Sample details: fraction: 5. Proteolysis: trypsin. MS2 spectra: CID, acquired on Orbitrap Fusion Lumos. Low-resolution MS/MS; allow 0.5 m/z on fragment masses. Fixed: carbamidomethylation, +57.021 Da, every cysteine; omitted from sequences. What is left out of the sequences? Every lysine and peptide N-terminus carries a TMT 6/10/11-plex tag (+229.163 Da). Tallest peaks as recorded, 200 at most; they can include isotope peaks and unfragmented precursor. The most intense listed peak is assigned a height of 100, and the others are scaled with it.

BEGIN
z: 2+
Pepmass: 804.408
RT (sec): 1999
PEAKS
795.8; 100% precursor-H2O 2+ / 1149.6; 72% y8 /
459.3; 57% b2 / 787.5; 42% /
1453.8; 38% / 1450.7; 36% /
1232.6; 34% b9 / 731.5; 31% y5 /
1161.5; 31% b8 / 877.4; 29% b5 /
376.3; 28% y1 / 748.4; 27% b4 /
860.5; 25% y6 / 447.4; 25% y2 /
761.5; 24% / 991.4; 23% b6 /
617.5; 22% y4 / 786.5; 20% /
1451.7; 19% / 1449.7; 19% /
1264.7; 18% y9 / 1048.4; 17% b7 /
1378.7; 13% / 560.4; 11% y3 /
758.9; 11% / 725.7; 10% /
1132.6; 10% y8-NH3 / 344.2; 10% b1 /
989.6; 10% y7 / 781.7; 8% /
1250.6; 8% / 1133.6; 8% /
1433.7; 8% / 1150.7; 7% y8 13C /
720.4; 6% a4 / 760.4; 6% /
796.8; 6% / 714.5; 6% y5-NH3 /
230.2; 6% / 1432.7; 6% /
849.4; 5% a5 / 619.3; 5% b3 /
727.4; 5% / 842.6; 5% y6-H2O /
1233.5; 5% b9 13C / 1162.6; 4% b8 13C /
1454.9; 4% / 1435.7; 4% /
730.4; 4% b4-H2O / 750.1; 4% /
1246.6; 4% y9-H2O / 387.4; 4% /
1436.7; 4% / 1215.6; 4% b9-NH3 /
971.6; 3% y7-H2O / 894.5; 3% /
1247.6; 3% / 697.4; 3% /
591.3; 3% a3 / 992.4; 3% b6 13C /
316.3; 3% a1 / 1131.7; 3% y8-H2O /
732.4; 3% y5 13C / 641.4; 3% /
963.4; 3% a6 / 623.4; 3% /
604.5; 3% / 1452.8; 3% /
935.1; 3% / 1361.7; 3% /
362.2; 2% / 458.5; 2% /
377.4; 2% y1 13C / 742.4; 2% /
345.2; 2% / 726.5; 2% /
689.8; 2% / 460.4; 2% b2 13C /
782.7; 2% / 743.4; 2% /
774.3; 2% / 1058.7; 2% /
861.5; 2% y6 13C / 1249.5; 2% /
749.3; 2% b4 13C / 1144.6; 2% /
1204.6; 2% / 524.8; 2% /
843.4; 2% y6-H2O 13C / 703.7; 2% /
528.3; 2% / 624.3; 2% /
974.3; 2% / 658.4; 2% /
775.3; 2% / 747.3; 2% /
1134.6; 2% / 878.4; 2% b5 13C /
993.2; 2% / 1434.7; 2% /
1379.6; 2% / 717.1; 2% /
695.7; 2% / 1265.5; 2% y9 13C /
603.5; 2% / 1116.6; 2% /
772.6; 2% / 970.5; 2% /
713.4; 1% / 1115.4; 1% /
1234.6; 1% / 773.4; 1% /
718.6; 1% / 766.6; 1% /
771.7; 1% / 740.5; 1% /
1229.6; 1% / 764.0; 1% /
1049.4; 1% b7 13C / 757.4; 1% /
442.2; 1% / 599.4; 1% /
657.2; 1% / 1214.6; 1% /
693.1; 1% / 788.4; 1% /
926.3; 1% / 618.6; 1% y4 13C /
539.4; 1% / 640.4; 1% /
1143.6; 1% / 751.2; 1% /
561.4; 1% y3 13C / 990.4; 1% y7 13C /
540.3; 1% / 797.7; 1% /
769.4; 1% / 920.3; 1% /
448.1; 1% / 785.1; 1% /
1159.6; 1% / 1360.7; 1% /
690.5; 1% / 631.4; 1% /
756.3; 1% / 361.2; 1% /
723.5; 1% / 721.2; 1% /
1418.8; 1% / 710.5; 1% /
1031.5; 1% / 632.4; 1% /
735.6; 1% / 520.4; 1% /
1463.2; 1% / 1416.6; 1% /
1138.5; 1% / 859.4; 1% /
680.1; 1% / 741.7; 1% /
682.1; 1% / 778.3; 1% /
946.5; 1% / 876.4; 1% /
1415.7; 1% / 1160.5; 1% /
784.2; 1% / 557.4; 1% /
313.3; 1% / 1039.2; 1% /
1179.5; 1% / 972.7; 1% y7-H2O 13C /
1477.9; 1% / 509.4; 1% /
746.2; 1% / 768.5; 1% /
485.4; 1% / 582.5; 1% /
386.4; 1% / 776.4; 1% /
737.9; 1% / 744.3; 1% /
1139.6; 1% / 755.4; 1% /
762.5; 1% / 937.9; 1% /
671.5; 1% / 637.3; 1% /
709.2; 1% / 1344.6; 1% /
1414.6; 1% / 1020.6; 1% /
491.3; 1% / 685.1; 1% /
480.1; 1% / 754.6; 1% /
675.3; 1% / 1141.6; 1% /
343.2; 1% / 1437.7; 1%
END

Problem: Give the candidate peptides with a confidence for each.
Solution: NDCEENGLAK (99%)

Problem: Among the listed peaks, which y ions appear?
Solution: y1, y2, y3, y4, y5, y6, y7, y8 and y9.

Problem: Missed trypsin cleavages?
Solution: None present.

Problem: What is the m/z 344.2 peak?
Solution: The annotation at m/z 344.2 is b1, which stands for the first residue (N), charge 1+.